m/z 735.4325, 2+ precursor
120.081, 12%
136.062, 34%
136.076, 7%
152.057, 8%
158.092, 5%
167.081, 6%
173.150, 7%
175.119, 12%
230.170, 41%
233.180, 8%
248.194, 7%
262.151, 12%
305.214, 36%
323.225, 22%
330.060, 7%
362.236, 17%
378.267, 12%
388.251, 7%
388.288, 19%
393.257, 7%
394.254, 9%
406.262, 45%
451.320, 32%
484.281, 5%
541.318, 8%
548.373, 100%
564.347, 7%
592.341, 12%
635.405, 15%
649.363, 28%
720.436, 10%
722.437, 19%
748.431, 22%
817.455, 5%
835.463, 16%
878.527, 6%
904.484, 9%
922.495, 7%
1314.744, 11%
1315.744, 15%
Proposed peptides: {"[TMTpro]-TWGVSSPK[TMTpro]": "99%"}
Modified residues: a TMTpro tag on the N-terminus and a TMTpro tag on K8
Calculated monoisotopic mass: 1468.8535 Da
Precursor error: -2.1 ppm
Share of listed intensity explained: 57%
Cleavages seen: 7 of 7
Protein: Sialoadhesin (Siglec1, Q62230)
Species: Mus musculus
Observed mass: 1468.850 Da
Order not fixed by the main ion series: none
Fragment matches: 451.320 = y1, 548.373 = y2, 635.405 = y3, 722.437 = y4, 878.527 = y6, 406.262 = b1, 592.341 = b2, 649.363 = b3, 748.431 = b4, 835.463 = b5, 922.495 = b6, 817.455 = b5-H2O, 904.484 = b6-H2O, 378.267 = a1, 564.347 = a2, 720.436 = a4, 305.214 = intact tag

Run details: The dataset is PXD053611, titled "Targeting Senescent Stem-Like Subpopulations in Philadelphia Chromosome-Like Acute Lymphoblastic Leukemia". The material is from Mus musculus. The sample: run type: fraction series; material: leukemia cells from xenograft; health: CRLF2-rearranged Ph-like B-cell acute lymphoblastic leukemia; treatment: ruxolitinib in vivo; extract: TiO2 phosphopeptide enrichment; mixed channels: ruxolitinib 0, 3, 7, 28, 56 days in two xenograft models; fraction: 2. Cleavage enzyme: trypsin. Spectra were recorded on Q Exactive HF using HCD fragmentation.